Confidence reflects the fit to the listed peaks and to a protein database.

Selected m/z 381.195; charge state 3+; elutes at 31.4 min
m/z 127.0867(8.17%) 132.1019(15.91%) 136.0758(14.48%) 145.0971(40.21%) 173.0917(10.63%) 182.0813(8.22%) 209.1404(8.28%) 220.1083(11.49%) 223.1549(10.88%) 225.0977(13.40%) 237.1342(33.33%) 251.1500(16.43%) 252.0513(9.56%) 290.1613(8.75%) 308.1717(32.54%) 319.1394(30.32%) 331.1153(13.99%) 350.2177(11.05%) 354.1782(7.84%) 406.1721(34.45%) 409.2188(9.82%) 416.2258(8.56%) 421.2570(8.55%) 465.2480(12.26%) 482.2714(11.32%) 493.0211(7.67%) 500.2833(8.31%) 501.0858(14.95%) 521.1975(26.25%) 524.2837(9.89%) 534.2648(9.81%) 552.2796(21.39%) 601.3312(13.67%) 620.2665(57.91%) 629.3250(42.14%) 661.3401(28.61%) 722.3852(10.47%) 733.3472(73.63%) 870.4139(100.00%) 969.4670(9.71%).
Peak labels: 182.0813 [y1], 319.1394 [y2], 406.1721 [y3], 521.1975 [y4], 620.2665 [y5], 733.3472 [y6], 870.4139 [y7], 173.0917 [b2], 409.2188 [b4], 145.0971 [a2], 209.1404 [internal VH-CO], 223.1549 [internal HL-CO], 225.0977 [internal SH], 237.1342 [internal VH], 251.1500 [internal HL], 308.1717 [internal AVH], 350.2177 [internal VHL], 421.2570 [internal AVHL], 465.2480 [internal HLVD], 136.0758 [imm(Y)]
ID: TAVHLVDSHY, high
Modified residues: none | Formula: C51H76N14O16 | Share of listed intensity explained: 67% | Bond coverage: 8 of 9 | Protein match: GPN-loop GTPase 2 (GPN2, Q9H9Y4) | Location: 139-148 | Stretches of unproven order: T1-A2

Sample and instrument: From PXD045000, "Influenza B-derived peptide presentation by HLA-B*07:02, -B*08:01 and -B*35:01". The sample comes from Homo sapiens. Recorded for this sample: strain: C1R.B*35:01; material: B-lymphoblastoid cells; genotype: transfected with HLA-B*35:01; treatment: uninfected; extract: HLA class I peptides immunopurified with W6/32 antibody; fraction: pool 4. Digestion protocol: none (no protease). The experiment used Q Exactive as its mass spectrometer.